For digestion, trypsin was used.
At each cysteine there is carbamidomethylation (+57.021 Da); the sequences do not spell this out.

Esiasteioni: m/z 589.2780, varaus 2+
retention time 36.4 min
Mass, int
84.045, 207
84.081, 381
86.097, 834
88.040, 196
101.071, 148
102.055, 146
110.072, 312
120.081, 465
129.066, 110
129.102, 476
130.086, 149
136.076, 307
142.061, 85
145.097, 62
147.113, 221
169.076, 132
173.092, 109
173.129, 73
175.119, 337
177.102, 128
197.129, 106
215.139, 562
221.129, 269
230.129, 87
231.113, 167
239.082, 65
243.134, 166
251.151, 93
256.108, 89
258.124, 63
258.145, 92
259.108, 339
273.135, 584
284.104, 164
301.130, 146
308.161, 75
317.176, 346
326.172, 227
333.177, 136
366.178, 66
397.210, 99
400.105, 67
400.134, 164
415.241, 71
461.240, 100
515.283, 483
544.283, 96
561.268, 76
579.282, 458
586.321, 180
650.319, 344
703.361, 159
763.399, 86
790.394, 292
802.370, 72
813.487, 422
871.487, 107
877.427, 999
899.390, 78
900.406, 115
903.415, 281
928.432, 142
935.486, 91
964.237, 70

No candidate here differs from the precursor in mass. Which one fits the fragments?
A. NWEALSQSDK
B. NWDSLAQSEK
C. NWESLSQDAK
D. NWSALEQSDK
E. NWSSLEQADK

Which one? E, NWSSLEQADK.

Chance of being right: 0.99
Fragment matches: 84.05 -> immonium E-H2O; 84.08 -> immonium K-NH3; 86.10 -> immonium L/I; 88.04 -> immonium D; 101.07 -> immonium Q; 102.06 -> immonium E; 129.10 -> y1-H2O; 130.09 -> y1-NH3; 147.11 -> y1; 273.14 -> a2; 284.10 -> b2-NH3; 301.13 -> b2; 333.18 -> y3; 461.24 -> y4; 703.36 -> y6; 790.39 -> y7; 877.43 -> y8; 899.39 -> b8-NH3
Likely co-fragmented peptide: EITALAPSTM[+15.9949]K/2 at m/z 589.31, with 243.13 -> b2; 579.28 -> y5; 650.32 -> y6; 763.40 -> y7; 935.49 -> y9